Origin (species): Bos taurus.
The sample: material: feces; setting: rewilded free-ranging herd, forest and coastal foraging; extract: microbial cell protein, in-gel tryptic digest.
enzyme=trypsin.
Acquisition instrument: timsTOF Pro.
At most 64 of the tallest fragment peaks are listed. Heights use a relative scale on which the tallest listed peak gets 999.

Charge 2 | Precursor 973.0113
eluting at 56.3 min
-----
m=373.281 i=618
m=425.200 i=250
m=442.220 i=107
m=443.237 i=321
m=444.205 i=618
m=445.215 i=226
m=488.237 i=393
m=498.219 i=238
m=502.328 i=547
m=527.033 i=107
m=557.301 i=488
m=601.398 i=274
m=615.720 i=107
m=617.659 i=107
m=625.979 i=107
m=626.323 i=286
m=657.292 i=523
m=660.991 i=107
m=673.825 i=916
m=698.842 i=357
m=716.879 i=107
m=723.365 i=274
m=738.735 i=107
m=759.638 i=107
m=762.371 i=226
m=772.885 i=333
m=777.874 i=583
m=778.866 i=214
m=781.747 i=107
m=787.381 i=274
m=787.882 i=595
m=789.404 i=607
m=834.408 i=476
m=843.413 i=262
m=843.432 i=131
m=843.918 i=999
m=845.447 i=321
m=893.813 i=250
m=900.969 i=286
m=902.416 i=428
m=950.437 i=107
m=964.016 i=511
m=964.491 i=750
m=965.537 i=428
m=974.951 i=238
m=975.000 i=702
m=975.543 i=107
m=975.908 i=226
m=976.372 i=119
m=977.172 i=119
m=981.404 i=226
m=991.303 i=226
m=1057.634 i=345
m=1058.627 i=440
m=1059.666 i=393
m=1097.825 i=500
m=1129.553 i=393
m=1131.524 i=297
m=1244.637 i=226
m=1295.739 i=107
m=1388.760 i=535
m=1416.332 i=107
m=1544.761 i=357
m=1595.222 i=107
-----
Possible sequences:
- SAVGELSEDSRNVVELIK - 90%
Mods: none
Chemical formula: C82H141N23O31
Theoretical neutral mass: 1944.0164 Da
Precursor error: -4.3 ppm
Share of listed intensity explained: 31%
Precursor neutral mass: 1944.008 Da
Order not fixed by the main ion series: S1-E5, S7-D9, S10-R11, N12-V13, I17-K18
Peak labels: 373.28 is y3, 444.21 is b5, 502.33 is y4, 557.30 is b6, 601.40 is y5, 626.32 is b7-H2O, 777.87 is b15-H2O 2+, 834.41 is b16-H2O 2+, 843.41 is b16 2+, 964.02 is precursor-H2O 2+, 964.49 is precursor-NH3 2+, 1057.63 is y9, 1131.52 is b11, 1388.76 is y12